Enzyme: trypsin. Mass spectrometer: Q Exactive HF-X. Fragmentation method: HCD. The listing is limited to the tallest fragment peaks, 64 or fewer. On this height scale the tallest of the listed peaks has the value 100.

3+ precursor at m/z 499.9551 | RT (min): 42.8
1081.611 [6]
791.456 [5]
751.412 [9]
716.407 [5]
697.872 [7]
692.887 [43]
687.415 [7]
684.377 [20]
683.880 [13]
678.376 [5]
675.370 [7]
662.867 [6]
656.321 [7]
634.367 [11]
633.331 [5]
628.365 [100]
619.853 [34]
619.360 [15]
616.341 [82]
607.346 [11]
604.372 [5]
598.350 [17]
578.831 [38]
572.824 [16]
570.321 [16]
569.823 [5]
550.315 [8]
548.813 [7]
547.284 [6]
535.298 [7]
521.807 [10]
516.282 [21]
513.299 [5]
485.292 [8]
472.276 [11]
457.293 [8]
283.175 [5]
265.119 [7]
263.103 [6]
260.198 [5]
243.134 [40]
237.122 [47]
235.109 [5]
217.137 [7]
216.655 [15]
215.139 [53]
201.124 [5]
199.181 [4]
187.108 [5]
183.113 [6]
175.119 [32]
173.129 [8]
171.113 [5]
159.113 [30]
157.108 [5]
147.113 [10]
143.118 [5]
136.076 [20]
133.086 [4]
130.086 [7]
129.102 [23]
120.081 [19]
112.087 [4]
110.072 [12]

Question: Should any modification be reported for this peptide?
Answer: No, none.

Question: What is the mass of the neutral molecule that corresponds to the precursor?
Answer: 1496.843 Da, calculated as (m/z − 1.00728) × 3.

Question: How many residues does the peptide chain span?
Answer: It contains 12 residues.

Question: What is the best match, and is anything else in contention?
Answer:
1. LEVNEAELLRRR - secure, 99%

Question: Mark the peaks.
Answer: [(628.365, "y10++"), (215.139, "a2"), (692.887, "y11++"), (243.134, "b2"), (578.831, "y9++"), (619.853, "y10-NH3++"), (175.119, "y1"), (684.377, "y11-NH3++"), (570.321, "y9-NH3++"), (619.360, "y10-H2O++"), (683.880, "y11-H2O++"), (521.807, "y8++"), (457.293, "y7++"), (656.321, "b6"), (569.823, "y9-H2O++"), (157.108, "y1-H2O"), (513.299, "y8-NH3++"), (112.087, "R-NH3 immonium")]

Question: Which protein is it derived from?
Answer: Caveolae-associated protein 1 (Cavin1, O54724), residues 140 to 151.

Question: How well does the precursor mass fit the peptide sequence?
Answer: Calc. m/z 499.9547, error +0.8 ppm.

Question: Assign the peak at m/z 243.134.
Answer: The m/z 243.134 peak is b2, meaning the first 2 residues (LE), charge 1+.